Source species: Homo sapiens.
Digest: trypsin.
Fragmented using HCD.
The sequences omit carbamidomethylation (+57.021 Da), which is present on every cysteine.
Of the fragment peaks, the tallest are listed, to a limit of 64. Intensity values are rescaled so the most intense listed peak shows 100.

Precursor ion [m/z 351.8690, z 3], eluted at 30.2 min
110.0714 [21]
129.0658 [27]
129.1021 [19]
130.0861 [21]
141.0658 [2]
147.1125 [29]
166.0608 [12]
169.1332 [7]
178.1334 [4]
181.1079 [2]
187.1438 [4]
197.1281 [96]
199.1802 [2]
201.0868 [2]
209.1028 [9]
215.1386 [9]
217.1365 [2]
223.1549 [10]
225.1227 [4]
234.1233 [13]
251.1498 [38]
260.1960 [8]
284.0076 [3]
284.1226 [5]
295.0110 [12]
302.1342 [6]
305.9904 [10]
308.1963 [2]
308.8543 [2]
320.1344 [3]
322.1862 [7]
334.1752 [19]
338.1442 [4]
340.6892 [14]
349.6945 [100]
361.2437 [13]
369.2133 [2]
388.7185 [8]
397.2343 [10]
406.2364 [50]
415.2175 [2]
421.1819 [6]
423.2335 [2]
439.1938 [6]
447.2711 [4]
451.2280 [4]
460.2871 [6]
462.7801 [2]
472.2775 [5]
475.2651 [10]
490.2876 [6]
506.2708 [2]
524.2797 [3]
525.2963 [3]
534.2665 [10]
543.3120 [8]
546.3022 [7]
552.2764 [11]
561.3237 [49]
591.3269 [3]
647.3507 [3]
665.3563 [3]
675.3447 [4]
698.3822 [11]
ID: EILHAQ[+0.9840]TLK, high
Modified residues: deamidation on Q6; Molecular formula: C47H80N12O15; Calculated monoisotopic mass: 1052.5866 Da; Mass error: -1.4 ppm; Intensity explained: 63%; Bond coverage: 8 of 8; Protein match: Ras-specific guanine nucleotide-releasing factor RalGPS2 (RALGPS2, Q86X27); Residues: 107-115; Species: Homo sapiens
Interpreted peaks: 349.6945 y6++, 406.2364 y7++, 561.3237 y5+, 251.1498 int(LH), 147.1125 y1+, 110.0714 H immonium, 130.0861 y1-NH3+, 129.1021 y1-H2O+, 340.6892 y6-H2O++, 361.2437 y3+, 698.3822 y6+, 475.2651 b4-H2O+, 397.2343 y7-H2O++, 223.1549 int(LH-CO), 215.1386 a2+, 209.1028 int(HA), 260.1960 y2+, 543.3120 y5-H2O+, 546.3022 b5-H2O+, 322.1862 int(LHA), 490.2876 y4+, 439.1938 int(HAQ[+0.9840]T), 302.1342 int(AQ[+0.9840]T), 472.2775 y4-H2O+, 284.1226 int(AQ[+0.9840]T-H2O), 338.1442 int(HAQ[+0.9840]), 225.1227 b2-H2O+, 675.3447 b6-H2O+, 451.2280 int(LHAQ[+0.9840]), 181.1079 int(HA-CO), 201.0868 int(AQ[+0.9840]), 462.7801 y8++, 308.8543 y8+++, 415.2175 int(AQ[+0.9840]TL)